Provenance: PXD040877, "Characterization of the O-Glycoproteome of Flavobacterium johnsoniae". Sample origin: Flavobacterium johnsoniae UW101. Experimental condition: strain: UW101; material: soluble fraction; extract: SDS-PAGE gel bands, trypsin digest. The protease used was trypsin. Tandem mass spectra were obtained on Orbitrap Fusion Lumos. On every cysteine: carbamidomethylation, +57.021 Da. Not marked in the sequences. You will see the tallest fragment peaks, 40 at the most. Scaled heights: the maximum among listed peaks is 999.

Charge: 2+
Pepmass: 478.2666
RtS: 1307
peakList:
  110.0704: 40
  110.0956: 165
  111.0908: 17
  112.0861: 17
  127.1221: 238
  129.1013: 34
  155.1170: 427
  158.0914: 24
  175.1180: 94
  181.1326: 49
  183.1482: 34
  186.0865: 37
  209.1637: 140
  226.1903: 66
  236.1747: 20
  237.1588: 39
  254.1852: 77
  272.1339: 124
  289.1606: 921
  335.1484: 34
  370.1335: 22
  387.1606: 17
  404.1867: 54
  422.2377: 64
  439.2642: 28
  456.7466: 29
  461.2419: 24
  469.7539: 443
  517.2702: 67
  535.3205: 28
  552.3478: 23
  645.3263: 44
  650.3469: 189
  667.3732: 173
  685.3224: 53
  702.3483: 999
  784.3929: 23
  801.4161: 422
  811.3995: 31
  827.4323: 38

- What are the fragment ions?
  702.3483 is y6; 289.1606 is y2; 469.7539 is p-NH3++; 155.1170 is b1; 801.4161 is y7; 127.1221 is a1; 650.3469 is b6-NH3; 667.3732 is b6; 272.1339 is y2-NH3; 175.1180 is y1; 254.1852 is b2; 517.2702 is y4; 226.1903 is a2; 422.2377 is b4-NH3; 404.1867 is y3; 685.3224 is y6-NH3; 645.3263 is y5; 237.1588 is b2-NH3; 186.0865 is int GQ; 439.2642 is b4; 535.3205 is b5-NH3; 158.0914 is y1-NH3; 784.3929 is y7-NH3; 552.3478 is b5; 236.1747 is b2-H2O; 387.1606 is y3-NH3; 112.0861 is R-NH3 immonium

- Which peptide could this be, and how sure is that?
  1) [Delta:H(2)C(2)]-KVGQIDNR (confidence 90%)

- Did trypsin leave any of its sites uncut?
  1 (after K1).

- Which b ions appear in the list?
  b1, b2, b4, b5 and b6.

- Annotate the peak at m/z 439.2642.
  The peak at m/z 439.2642 is assigned to b4, which represents the first 4 residues (KVGQ), charge 1+.

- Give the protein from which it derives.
  Isocitrate dehydrogenase [NADP] (Fjoh_2181, A5FHV4), residues 649 to 656.